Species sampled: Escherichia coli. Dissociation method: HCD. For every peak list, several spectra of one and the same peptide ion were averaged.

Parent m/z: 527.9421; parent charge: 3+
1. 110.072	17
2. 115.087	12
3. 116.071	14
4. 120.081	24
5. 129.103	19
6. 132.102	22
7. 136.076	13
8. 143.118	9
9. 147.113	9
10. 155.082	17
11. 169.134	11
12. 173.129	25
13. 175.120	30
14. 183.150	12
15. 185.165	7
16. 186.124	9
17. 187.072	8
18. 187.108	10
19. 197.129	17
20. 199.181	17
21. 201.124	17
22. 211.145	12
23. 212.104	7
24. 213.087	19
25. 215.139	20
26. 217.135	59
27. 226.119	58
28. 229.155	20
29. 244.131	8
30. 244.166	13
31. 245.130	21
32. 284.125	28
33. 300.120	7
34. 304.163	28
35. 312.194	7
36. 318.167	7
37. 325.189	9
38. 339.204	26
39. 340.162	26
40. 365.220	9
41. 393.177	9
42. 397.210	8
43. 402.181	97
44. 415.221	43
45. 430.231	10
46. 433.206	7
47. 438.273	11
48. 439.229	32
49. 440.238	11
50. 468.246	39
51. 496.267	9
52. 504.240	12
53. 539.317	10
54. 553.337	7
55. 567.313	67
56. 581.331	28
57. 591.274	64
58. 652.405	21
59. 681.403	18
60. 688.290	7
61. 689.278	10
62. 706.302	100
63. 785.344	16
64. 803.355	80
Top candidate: VPQLEIVPN[Deamidated]SAEER, 99%
Chemical formula: C68H112N18O25
Explained intensity: 54%
Order taken from the database: V1-P2, I6-V7
Fragment assignments:
y1: 175.12
y2: 304.16
y3: 433.21
y4: 504.24
y5: 591.27
y6: 706.30
y7: 803.36
y7²⁺: 402.18
b2: 197.13
b3: 325.19
b4: 438.27
b5: 567.31
y6-H2O: 688.29
y6-NH3: 689.28
y7-H2O: 785.34
y7-H2O²⁺: 393.18
a2: 169.13
a5: 539.32
internal PN[Deamidated]: 213.09
internal PQ: 226.12
internal PN[Deamidated]S: 300.12
internal PQL: 339.20
internal PQLE: 468.25
internal PQLEI: 581.33